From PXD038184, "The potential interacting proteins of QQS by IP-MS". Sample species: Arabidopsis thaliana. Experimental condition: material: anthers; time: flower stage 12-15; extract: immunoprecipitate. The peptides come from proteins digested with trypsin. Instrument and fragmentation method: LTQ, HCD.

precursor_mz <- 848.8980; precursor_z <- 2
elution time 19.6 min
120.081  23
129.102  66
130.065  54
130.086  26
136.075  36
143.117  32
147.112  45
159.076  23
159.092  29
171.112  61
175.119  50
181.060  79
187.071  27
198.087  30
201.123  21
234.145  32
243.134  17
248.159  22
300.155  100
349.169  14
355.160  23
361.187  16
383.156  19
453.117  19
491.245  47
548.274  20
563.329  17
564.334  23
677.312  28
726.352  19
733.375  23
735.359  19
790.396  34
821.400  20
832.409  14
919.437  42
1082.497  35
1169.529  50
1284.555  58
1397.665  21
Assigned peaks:
147.11  y_1 +K
248.16  y_2 +T
491.25  y_5 +GGE
677.31  y_6 +E(+57.02)
790.40  y_7 +I
919.44  y_8 +E
1082.50  y_9 +Y
1169.53  y_10 +S
1284.56  y_11 +D
171.11  b_2 +LG
300.16  b_3 +E
129.10  y_1-H2O
130.09  y_1-NH3
143.12  a_2
159.08  internal-GE-CO
187.07  internal-GE
243.13  internal-EL
136.08  immonium Y
ID: LGELDSYEIE(+57.02)GGETK
Confidence: uncertain
Lower-ranked matches: LGELDSYEIEGGE(+57.02)TK (outside chance)
Neutral mass: 1695.781 Da